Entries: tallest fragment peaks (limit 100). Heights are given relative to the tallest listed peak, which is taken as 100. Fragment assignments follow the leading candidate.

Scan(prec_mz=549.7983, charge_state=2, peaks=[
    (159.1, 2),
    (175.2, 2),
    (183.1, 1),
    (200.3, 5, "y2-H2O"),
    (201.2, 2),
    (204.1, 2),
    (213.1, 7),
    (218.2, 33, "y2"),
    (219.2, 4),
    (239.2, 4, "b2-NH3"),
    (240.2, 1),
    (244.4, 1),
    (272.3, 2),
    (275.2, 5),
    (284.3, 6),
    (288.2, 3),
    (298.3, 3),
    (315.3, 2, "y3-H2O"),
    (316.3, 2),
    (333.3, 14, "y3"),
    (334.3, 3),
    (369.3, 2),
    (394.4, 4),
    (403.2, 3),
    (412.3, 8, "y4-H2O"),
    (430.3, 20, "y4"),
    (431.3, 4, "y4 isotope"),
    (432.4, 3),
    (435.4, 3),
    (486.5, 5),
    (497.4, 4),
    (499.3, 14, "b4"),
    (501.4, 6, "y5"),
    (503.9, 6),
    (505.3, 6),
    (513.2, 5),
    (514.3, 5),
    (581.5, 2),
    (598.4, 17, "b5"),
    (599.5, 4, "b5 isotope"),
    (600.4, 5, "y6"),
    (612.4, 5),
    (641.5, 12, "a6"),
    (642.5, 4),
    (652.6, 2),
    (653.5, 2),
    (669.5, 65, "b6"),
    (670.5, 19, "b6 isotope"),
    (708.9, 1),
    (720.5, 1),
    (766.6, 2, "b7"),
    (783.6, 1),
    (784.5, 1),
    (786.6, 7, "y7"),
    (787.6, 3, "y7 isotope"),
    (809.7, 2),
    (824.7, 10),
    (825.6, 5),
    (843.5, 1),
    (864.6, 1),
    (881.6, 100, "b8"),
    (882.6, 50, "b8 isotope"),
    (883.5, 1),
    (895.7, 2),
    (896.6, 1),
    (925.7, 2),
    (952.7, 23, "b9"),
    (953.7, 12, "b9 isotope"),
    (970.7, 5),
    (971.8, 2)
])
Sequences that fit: {"VRGE(cam)VAPDAK": 0.65, "(cam)-VRGEVAPDAK": 0.25}
The doubt is over which residue is modified.
Protein match: Galectin-1 (LGALS1, P09382) | Organism: Homo sapiens

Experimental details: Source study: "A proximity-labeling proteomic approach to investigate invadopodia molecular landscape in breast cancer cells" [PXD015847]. Sample species: Homo sapiens. The sample: strain: MDA-MB-231; material: cells; extract: avidin pulldown of biotinylated proteins. Proteins were digested with trypsin. Measurements were performed with LTQ Orbitrap Velos as the instrument. Expect fragment mass errors of up to 0.5 m/z.